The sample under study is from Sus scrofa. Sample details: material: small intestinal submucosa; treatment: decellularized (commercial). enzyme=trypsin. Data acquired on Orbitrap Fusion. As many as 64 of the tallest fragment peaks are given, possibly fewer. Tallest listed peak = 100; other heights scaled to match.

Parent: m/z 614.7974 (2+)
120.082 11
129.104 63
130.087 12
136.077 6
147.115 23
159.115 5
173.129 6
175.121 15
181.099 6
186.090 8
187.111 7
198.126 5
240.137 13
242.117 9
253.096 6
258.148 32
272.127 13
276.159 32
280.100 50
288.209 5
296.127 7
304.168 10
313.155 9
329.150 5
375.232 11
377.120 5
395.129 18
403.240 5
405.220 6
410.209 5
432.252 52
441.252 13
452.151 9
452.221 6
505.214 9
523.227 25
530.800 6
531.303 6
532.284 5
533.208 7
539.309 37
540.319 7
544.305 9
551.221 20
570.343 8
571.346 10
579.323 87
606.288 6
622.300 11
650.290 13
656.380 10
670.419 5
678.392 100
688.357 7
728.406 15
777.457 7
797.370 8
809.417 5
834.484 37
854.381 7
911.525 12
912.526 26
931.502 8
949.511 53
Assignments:
y1 +K 147.12
y2 +E 276.16
y3 +V 375.23
y4 +G 432.25
y5 +F 579.32
y6 +V 678.39
y7 +V 777.46
y8 +G 834.48
y9 +D 949.51
y10++ +K 539.31
b2 +C[Trioxidation]K 280.10
b3 +D 395.13
b4 +G 452.15
b5 +V 551.22
b6 +V 650.29
b8 +FG 854.38
y1-H2O 129.10
y1-NH3 130.09
y2-H2O 258.15
y9-H2O 931.50
y10-NH3++ 530.80
b3-H2O 377.12
b5-H2O 533.21
a5 523.23
prec-NH3++ 606.29
internal DGV 272.13
internal VFG 304.17
internal GVVF 403.24
imm F 120.08
y10-NH3++ isotope 531.30
Peptide candidates:
- C[Trioxidation]KDGVVFGVEK, 90%
PTMs: trioxidation on C1; Formula: C52H85N13O19S; Monoisotopic mass: 1227.5805 Da; Precursor error: -0.2 ppm; Explained intensity: 73%; Bond coverage: 10 of 10; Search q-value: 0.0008; Neutral mass: 1227.580 Da; Order not shown by the fragments: none